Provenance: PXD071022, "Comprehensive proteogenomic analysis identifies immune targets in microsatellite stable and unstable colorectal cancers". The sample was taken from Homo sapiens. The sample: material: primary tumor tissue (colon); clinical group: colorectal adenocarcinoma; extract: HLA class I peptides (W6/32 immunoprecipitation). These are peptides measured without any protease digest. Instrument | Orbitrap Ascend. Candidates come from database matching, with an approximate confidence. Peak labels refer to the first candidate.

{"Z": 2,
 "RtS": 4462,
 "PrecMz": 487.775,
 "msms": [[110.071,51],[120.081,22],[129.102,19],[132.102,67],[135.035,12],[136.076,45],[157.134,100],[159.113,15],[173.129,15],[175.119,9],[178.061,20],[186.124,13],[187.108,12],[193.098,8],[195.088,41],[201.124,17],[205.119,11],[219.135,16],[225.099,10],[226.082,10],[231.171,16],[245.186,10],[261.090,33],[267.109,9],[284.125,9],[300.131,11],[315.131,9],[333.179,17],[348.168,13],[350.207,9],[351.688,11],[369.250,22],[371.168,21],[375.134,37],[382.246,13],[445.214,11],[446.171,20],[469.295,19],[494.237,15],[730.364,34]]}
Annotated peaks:
132.10	y1+
245.19	y2+
382.25	y3+
195.09	b2+
494.24	b5+
730.36	b7+
110.07	imm(H)
Plausible peptides:
1. GHADIVHLL, probability 0.99
PTMs: none | Formula: C44H71N13O12 | Calculated monoisotopic mass: 973.5345 Da | Matched intensity: 27% | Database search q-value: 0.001 | Source protein: Kinase D-interacting substrate of 220 kDa (KIDINS220, Q9ULH0)